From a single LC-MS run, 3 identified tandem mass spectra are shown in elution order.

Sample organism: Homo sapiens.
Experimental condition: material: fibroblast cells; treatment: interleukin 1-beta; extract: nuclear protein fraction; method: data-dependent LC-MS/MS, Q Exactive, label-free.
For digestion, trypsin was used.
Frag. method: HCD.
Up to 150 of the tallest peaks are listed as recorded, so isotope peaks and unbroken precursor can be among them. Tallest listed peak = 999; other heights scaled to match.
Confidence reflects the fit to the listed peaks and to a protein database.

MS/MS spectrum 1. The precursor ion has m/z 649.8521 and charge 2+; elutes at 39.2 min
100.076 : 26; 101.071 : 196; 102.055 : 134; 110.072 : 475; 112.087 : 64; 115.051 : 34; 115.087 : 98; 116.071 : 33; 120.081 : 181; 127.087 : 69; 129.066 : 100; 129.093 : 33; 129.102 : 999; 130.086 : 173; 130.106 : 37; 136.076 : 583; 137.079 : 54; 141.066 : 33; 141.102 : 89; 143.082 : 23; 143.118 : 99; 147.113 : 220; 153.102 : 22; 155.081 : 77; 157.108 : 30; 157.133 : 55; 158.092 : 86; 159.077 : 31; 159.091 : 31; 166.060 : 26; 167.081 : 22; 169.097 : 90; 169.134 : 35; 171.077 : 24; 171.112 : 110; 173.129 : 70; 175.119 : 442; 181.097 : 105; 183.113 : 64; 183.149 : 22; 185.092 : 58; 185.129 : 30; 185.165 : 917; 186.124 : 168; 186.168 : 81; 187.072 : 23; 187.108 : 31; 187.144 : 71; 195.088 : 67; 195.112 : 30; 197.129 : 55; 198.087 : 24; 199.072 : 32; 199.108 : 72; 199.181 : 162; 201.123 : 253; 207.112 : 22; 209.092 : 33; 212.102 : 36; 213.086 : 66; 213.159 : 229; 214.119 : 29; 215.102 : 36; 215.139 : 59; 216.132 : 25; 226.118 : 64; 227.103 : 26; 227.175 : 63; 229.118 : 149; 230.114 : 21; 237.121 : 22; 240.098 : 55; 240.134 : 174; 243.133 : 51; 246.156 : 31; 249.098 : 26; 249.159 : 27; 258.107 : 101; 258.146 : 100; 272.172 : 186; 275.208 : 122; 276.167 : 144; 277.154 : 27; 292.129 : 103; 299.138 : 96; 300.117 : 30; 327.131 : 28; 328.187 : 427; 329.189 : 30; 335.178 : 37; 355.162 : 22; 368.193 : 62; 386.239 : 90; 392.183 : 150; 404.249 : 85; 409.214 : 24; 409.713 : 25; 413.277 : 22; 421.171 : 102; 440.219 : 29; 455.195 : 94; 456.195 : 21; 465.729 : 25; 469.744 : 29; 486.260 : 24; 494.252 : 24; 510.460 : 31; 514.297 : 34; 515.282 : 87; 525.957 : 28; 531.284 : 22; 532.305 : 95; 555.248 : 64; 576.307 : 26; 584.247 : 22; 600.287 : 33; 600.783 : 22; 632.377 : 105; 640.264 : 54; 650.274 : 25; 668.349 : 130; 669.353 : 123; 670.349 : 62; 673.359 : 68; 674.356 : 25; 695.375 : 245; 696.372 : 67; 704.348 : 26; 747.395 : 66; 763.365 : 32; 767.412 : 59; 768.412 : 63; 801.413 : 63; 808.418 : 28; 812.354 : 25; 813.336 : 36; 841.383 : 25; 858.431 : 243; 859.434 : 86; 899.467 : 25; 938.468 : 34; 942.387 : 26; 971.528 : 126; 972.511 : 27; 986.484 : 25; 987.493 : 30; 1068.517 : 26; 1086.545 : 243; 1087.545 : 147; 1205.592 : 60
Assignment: LVDLYYQEKK
Certainty: confident, 99%
Mods: none
Theoretical neutral mass: 1297.6918 Da
Measured neutral mass: 1297.690 Da
Ions assigned: Imm-Q (101.071), Imm-E (102.055), y1-H2O (129.102), y1-NH3 (130.086), y1-H2O iso1 (130.106), Imm-Y (136.076), Imm-Y iso1 (137.079), y1 (147.113), a2 (185.165), a2 iso1 (186.168), b2 (213.159), y2 (275.208), b3 (328.187), b3 iso1 (329.189), y3-H2O (386.239), int(DLY) (392.183), y3 (404.249), int(YQE) (421.171), int(LYY) (440.219), int(YYQ) (455.195), int(YYQ) iso1 (456.195), y7^2 (486.260), y4-H2O (514.297), y4-NH3 (515.282), y4 (532.305), int(DLYY) (555.248), y5 (695.375), y5 iso1 (696.372), y6 (858.431), y6 iso1 (859.434), y7 (971.528), y8-H2O (1068.517), y8 (1086.545), y8 iso1 (1087.545)

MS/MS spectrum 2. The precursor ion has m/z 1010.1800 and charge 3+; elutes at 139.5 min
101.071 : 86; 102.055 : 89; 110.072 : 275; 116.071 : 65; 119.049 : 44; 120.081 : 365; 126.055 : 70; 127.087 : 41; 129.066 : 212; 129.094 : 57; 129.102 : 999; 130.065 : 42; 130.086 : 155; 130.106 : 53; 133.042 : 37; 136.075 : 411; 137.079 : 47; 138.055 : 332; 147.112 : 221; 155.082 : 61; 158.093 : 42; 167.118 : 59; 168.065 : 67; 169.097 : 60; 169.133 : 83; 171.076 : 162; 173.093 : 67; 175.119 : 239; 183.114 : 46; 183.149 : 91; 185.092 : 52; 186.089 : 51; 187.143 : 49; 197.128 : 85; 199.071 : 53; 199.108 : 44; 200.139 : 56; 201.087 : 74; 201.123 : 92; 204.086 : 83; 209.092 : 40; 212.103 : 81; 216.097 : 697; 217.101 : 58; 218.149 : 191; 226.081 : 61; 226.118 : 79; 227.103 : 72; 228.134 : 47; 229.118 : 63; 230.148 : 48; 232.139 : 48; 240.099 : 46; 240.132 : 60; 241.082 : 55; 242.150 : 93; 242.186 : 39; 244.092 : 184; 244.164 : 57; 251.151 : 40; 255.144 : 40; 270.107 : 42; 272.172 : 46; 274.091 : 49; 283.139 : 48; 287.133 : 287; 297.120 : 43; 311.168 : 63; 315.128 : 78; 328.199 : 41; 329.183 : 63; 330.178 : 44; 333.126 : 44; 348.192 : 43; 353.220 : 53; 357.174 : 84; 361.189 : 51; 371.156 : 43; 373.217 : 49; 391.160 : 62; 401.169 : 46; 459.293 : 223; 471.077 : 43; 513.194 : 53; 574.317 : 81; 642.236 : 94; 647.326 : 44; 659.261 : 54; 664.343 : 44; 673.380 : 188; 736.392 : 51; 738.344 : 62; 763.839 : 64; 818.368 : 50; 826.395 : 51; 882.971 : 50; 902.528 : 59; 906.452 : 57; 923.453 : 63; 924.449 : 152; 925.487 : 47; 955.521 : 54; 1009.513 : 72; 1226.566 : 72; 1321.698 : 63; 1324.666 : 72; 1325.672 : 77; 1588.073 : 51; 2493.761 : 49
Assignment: TNAENEFVTIKKDVDGAYMTKVDLQAK
Certainty: probable, 90%
Mods: none
Theoretical neutral mass: 3027.5223 Da
Measured neutral mass: 3027.518 Da
Ions assigned: Imm-Q (101.071), Imm-E (102.055), Imm-F (120.081), y1-H2O (129.102), y1-NH3 (130.086), y1-H2O iso1 (130.106), Imm-Y (136.075), Imm-Y iso1 (137.079), y1 (147.112), b2-NH3 (199.071), y2-H2O (200.139), y2-NH3 (201.123), b2 (216.097), b2 iso1 (217.101), y2 (218.149), y4^2 (230.148), int(DGA) (244.092), b3-NH3 (270.107), b3 (287.133), int(NAE-H2O) (297.120), int(NAE) (315.128), y3-H2O (328.199), y3-NH3 (329.183), int(FVT-H2O) (330.178), int(FVT) (348.192), int(DLQ) (357.174), int(MTK) (361.189), int(NEF) (391.160), y4 (459.293), b5-NH3 (513.194), y5 (574.317), b6-NH3 (642.236), b6 (659.261), y6 (673.380), y8 (902.528)

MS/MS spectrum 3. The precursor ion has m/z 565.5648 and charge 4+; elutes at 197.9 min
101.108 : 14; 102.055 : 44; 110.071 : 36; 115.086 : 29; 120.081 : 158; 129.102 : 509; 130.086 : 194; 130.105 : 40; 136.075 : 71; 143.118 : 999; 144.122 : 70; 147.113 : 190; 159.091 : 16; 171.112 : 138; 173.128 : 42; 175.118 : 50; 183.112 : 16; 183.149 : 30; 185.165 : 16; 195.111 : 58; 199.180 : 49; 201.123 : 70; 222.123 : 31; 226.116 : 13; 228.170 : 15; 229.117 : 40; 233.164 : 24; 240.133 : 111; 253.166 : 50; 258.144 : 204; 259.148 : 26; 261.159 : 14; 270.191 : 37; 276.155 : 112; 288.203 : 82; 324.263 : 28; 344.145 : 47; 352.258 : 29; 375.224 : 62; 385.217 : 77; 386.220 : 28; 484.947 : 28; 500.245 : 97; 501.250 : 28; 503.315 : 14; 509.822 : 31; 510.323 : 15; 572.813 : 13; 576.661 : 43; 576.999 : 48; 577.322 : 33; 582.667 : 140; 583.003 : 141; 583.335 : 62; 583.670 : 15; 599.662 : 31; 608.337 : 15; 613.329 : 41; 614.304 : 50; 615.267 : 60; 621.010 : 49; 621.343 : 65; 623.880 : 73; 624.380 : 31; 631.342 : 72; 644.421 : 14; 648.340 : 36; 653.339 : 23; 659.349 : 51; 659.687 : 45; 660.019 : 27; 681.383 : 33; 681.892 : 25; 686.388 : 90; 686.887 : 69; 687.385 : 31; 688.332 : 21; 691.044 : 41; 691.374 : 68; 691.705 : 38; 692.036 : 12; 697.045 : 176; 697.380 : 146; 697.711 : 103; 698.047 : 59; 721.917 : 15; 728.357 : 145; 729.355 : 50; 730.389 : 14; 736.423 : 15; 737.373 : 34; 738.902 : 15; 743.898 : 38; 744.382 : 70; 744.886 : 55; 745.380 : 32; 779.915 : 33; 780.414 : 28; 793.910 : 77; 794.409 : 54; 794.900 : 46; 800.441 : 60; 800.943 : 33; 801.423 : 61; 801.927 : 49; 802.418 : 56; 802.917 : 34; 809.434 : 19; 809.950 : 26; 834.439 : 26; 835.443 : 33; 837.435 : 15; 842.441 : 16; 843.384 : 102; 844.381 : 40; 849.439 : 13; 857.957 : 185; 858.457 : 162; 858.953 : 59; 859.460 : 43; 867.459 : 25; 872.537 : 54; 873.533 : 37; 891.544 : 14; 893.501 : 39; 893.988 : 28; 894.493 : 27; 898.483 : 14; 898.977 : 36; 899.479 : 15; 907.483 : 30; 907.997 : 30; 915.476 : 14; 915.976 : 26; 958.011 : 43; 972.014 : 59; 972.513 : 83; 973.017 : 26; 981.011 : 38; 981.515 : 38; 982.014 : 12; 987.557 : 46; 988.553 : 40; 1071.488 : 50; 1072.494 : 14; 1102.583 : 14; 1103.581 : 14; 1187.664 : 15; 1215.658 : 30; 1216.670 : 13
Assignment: GLLDDLRN[Deamidated]DLDRLFVKVEK
Certainty: confident, 98%
Mods: deamidation on N8
Theoretical neutral mass: 2258.2270 Da
Measured neutral mass: 2258.230 Da
Ions assigned: Imm-K (101.108), Imm-E (102.055), Imm-F (120.081), y1-H2O (129.102), y1-NH3 (130.086), y1-H2O iso1 (130.105), a2 (143.118), a2 iso1 (144.122), y1 (147.113), b2 (171.112), y2-H2O (258.144), y2-H2O iso1 (259.148), y2 (276.155), int(LDD) (344.145), y3 (375.224), int(DLR) (385.217), int(DLR) iso1 (386.220), int(DDLR) (500.245), int(DDLR) iso1 (501.250), y4 (503.315), y8^2 (509.822), y8^2 iso1 (510.323), y14^3 (582.667), y14^3 iso1 (583.003), y14^3 iso2 (583.335), y14^3 iso3 (583.670), y15^3 (621.010), y15^3 iso1 (621.343), y10^2 (623.880), y10^2 iso1 (624.380), y16^3 (659.349), y16^3 iso1 (659.687), y16^3 iso2 (660.019), y17^3 (697.045), y17^3 iso1 (697.380), y17^3 iso2 (697.711), y17^3 iso3 (698.047), y12-NH3^2 (730.389), y12^2 (738.902)